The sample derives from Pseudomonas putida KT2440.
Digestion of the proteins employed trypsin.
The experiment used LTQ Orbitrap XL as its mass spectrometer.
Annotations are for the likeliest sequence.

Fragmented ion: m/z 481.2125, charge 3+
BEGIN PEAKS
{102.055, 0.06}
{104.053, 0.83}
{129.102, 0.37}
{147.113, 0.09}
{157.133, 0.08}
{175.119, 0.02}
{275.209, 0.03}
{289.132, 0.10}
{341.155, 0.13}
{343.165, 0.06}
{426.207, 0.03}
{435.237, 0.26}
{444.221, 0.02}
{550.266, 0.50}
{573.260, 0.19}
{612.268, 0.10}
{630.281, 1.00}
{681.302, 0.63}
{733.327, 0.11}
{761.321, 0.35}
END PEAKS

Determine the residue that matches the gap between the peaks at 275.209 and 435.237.
Difference 160.028, in line with cysteine (C) with carbamidomethylation (residue mass 160.031).

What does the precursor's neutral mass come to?
1440.616 Da. Working: subtract the proton mass 1.00728 from the m/z, then multiply by 3.

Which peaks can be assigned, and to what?
147.113 -> y(1) +K; 275.209 -> y(2) +K; 435.237 -> y(3) +C(cam); 550.266 -> y(4) +D; 681.302 -> y(5) +M; 341.155 -> y(5)^2; 444.221 -> b(4); 573.260 -> b(5) +E; 630.281 -> b(6) +G; 761.321 -> b(7) +M; 129.102 -> y(1)-18; 426.207 -> b(4)-18; 612.268 -> b(6)-18; 102.055 -> a(1); 733.327 -> a(7); 289.132 -> C(cam)K internal; 104.053 -> imm M

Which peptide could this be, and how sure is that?
ERTGEGMMDC(cam)KK
Estimated probability: 0.99